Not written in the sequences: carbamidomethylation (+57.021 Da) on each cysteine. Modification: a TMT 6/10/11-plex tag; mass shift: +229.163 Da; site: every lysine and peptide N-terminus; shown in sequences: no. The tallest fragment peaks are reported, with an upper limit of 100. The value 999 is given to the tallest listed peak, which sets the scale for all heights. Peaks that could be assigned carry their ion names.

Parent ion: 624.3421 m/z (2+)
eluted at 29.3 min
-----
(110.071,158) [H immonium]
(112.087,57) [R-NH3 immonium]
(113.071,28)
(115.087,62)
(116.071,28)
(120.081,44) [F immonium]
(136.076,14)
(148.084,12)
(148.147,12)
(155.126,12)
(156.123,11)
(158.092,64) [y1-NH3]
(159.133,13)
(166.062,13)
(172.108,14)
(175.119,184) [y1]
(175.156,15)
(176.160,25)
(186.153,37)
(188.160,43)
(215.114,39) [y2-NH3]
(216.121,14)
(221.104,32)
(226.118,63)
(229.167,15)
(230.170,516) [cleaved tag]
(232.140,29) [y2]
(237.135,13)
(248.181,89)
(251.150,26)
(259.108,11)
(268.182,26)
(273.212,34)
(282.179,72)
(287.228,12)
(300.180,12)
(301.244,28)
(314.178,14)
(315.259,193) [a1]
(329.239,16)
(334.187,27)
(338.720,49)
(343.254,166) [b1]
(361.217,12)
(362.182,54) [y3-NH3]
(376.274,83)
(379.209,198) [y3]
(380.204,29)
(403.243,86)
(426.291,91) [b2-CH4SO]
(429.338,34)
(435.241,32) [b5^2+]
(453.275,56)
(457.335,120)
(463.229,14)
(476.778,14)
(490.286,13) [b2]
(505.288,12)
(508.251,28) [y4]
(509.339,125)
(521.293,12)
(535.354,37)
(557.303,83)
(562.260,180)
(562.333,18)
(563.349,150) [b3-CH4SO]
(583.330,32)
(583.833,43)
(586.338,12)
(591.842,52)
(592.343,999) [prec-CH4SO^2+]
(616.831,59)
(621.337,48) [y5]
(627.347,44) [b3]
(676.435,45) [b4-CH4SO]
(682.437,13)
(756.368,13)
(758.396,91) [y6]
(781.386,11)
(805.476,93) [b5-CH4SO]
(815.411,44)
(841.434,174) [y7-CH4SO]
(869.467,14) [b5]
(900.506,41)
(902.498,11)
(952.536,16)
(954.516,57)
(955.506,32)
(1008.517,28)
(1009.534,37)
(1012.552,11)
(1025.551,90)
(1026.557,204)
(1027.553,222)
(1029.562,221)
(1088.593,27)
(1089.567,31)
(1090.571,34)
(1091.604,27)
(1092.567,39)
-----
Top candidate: LM[+15.9949]HLEFGR [99%]
Chemical formula: C53[13C]4H91N14[15N]O14S | Monoisotopic mass: 1246.6695 Da | Error: +0.1 ppm | Bond coverage: 7 of 7 | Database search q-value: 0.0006 | Protein's organism: Homo sapiens | Order taken from the database: none

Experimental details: The sample was sourced from Homo sapiens. The sample: run type: fraction series; material: synovial tissue; mixed groups: rheumatoid arthritis pools and osteoarthritis pools; extract: high pH reversed-phase peptide fraction. Protease used: trypsin. Recorded with HCD fragmentation (instrument: Q Exactive).